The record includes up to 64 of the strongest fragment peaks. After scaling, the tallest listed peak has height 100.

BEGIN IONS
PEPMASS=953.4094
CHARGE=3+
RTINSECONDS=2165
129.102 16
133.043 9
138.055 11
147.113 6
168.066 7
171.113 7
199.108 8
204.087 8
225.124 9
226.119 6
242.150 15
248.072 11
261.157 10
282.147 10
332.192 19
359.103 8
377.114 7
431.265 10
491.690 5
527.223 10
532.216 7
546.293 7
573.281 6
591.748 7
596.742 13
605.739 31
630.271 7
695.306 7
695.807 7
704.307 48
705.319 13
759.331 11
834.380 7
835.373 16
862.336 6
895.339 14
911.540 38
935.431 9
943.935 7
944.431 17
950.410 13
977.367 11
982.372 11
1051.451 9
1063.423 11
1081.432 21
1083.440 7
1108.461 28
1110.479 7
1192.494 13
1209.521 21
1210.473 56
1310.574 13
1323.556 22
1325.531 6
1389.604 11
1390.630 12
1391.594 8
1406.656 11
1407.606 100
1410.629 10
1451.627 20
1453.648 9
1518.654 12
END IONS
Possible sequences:
- C[+57.0215]SETC[+57.0215]KESVEIQPTTGTDC[+57.0215]Q[+0.9840]DVANK [98%]
Chemical formula: C112H184N32O49S3; Calculated monoisotopic mass: 2857.2052 Da; Matched intensity: 73%; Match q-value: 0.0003; Precursor neutral mass: 2857.206 Da
Ions assigned: 129.102 y_1-18 | 133.043 a_1 | 147.113 y_1 | 171.113 VA internal | 199.108 PT internal | 226.119 QP internal | 242.150 IQ internal | 248.072 b_2 | 261.157 y_2 | 332.192 y_3 | 359.103 b_3-18 | 377.114 b_3 | 431.265 y_4 | 491.690 b_8^2 | 532.216 b_9-18^2 | 546.293 y_5 | 596.742 b_10-18^2 | 605.739 b_10^2 | 695.306 y_13-18^2 | 695.807 y_13-17^2 | 704.307 y_13^2 | 759.331 y_14-18^2 | 835.373 y_7 | 895.339 b_7 | 950.410 y_8 | 982.372 b_8 | 1051.451 y_9 | 1063.423 b_9-18 | 1081.432 b_9 | 1083.440 b_19-18^2 | 1108.461 y_10 | 1192.494 y_11-17 | 1209.521 y_11 | 1210.473 b_10 | 1310.574 y_12 | 1323.556 b_11 | 1389.604 y_13-18 | 1407.606 y_13 | 1451.627 b_12 | 1518.654 y_14-17

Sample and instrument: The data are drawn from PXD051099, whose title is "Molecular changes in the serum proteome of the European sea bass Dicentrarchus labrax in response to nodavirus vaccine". The sample was taken from Dicentrarchus labrax. Conditions of this sample: material: blood serum. Proteolysis: trypsin. For these measurements the instrument was Orbitrap Exploris 480.